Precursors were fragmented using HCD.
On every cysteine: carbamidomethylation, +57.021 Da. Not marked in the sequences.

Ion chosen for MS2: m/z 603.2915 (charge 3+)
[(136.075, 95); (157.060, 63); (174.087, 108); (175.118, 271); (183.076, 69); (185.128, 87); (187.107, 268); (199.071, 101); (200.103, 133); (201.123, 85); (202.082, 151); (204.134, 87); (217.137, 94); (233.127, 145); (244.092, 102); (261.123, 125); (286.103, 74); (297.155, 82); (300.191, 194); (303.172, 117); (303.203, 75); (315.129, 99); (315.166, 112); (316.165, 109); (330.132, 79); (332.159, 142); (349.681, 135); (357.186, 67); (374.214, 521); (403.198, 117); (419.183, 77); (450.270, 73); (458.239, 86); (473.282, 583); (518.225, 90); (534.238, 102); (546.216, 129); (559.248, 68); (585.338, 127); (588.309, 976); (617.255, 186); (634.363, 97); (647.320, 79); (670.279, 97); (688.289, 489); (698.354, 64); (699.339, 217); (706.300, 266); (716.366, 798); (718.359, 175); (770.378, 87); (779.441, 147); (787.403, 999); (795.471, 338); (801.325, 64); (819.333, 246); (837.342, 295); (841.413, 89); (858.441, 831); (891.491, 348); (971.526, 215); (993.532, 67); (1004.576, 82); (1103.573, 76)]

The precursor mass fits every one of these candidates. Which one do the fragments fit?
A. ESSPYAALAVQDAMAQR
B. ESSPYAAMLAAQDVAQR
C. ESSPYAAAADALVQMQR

Candidate B, ESSPYAAMLAAQDVAQR.

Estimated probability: 0.99
Marked peaks:
y1	175.118
y3	374.214
y4	473.282
y5	588.309
y6	716.366
y7	787.403
y8	858.441
y9	971.526
b7	706.300
b8	837.342
y3-NH3	357.186
y6-H2O	698.354
y6-NH3	699.339
y6-H2O++	349.681
y7-NH3	770.378
y8-NH3	841.413
b2-H2O	199.071
b3-H2O	286.103
b5-H2O	546.216
b6-H2O	617.255
b7-H2O	688.289
b8-H2O	819.333
int(LA)	185.128
int(AQ)	200.103
int(PY-CO)	233.127
int(QD)	244.092
int(PY)	261.123
int(AQD)	315.129
int(PYA)	332.159
int(PYAA)	403.198
int(PYAAM)	534.238
int(PYAAML)	647.320
imm Y	136.075